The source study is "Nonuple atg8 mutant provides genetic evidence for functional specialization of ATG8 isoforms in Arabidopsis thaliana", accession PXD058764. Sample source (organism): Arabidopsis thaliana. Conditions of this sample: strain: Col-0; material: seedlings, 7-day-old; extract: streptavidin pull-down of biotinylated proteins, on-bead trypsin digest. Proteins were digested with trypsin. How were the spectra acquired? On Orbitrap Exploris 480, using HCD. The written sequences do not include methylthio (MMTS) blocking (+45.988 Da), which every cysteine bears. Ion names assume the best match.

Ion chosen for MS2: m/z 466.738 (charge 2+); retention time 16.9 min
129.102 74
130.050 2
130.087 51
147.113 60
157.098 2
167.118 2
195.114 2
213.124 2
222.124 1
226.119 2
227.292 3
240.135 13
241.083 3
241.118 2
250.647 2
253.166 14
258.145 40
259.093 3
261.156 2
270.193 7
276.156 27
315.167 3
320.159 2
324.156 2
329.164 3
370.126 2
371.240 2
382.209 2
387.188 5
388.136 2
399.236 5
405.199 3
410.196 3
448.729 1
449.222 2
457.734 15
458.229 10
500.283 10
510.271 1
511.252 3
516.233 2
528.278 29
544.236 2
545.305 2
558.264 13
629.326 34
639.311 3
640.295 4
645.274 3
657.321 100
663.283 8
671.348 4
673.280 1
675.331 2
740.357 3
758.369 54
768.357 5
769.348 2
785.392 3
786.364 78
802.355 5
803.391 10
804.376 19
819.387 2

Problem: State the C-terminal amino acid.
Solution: That is lysine (K).

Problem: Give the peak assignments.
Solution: 129.102 (y1-H2O), 130.087 (y1-NH3), 147.113 (y1), 241.083 (int. EE-H2O), 253.166 (b2-NH3), 258.145 (y2-H2O), 259.093 (int. EE), 270.193 (b2), 276.156 (y2), 320.159 (b5-H2O++), 329.164 (b5++), 370.126 (int. EEE-H2O), 371.240 (a3), 382.209 (b3-NH3), 387.188 (y3-H2O), 388.136 (int. EEE), 399.236 (b3), 405.199 (y3), 410.196 (y6++), 457.734 (precursor-H2O++), 458.229 (precursor-NH3++), 500.283 (a4), 510.271 (b4-H2O), 511.252 (b4-NH3), 516.233 (y4-H2O), 528.278 (b4), 544.236 (int. REEE), 629.326 (a5), 639.311 (b5-H2O), 640.295 (b5-NH3), 645.274 (y5-H2O), 657.321 (b5), 663.283 (y5), 758.369 (a6), 768.357 (b6-H2O), 786.364 (b6), 802.355 (y6-NH3), 819.387 (y6)

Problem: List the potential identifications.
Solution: IREEEEK
Probability: 0.85
Lower-ranked matches: LREEEEK, probability 0.10
These differ only by I and L, which have the same mass.

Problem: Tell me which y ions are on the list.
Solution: y1, y2, y3, y5 and y6.

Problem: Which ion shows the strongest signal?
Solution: The peak at m/z 657.321 belongs to b5, i.e. the first 5 residues (IREEE), charge 1+.

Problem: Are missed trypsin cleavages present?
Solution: The peptide has 1, after R2.